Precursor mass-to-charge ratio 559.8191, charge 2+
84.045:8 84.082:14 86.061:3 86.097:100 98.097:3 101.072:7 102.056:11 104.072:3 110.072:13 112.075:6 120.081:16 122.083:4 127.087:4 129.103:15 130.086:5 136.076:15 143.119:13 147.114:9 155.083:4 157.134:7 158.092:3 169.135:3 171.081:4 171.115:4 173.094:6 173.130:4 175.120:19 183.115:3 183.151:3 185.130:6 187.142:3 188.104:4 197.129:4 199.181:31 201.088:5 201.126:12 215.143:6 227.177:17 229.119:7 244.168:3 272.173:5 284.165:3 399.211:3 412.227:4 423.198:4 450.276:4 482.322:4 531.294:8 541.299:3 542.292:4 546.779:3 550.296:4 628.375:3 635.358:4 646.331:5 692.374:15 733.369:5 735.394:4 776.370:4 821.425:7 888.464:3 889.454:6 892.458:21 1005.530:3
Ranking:
1. ILAEGGGAK(fo)FK [0.90]
Mods: formylation on K9
Molecular formula: C51H83N13O15
Monoisotopic mass: 1117.6132 Da
Explained intensity: 58%
Bonds covered: 8 of 10
Protein's organism: Homo sapiens
Measured neutral mass: 1117.624 Da
Order taken from the database: G7-A8, K9-F10
Fragment assignments:
84.045 8 E-18 immonium
84.082 14 K-17 immonium
86.061 3 unknown
86.097 100 L/I immonium
98.097 3 unknown
101.072 7 unknown
102.056 11 E immonium
104.072 3 unknown
110.072 13 unknown
112.075 6 unknown
120.081 16 F immonium
122.083 4 unknown
127.087 4 unknown
129.103 15 y1-18
130.086 5 y1-17
136.076 15 unknown
143.119 13 unknown
147.114 9 y1
155.083 4 unknown
157.134 7 int(LA-28)
158.092 3 unknown
169.135 3 unknown
171.081 4 unknown
171.115 4 unknown
173.094 6 int(AE-28)
173.130 4 unknown
175.120 19 unknown
183.115 3 unknown
183.151 3 unknown
185.130 6 int(LA)
187.142 3 unknown
188.104 4 unknown
197.129 4 unknown
199.181 31 a2
201.088 5 int(AE)
201.126 12 unknown
215.143 6 unknown
227.177 17 b2
229.119 7 unknown
244.168 3 unknown
272.173 5 unknown
284.165 3 unknown
399.211 3 unknown
412.227 4 unknown
423.198 4 unknown
450.276 4 y3
482.322 4 unknown
531.294 8 unknown
541.299 3 b6
542.292 4 unknown
546.779 3 unknown
550.296 4 unknown
628.375 3 unknown
635.358 4 y6
646.331 5 unknown
692.374 15 y7
733.369 5 unknown
735.394 4 unknown
776.370 4 unknown
821.425 7 y8
888.464 3 unknown
889.454 6 unknown
892.458 21 y9
1005.530 3 y10

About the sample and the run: In terms of species, the sample is from Homo sapiens. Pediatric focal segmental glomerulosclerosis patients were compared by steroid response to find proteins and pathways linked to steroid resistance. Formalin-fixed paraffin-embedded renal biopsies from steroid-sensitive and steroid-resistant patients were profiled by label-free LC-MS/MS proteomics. FFPE sections deparaffinized (xylene, ethanol series), lysed/reduced/alkylated at 99°C, trypsin digested, C18 desalted; EASY-nLC 1200 C18 75 min gradient on Q Exactive HF-X, DDA, HCD. Conditions of this sample: material: kidney biopsy, formalin-fixed paraffin-embedded; clinical group: focal segmental glomerulosclerosis (children). Protein digestion was performed with trypsin. Spectra were acquired by HCD fragmentation.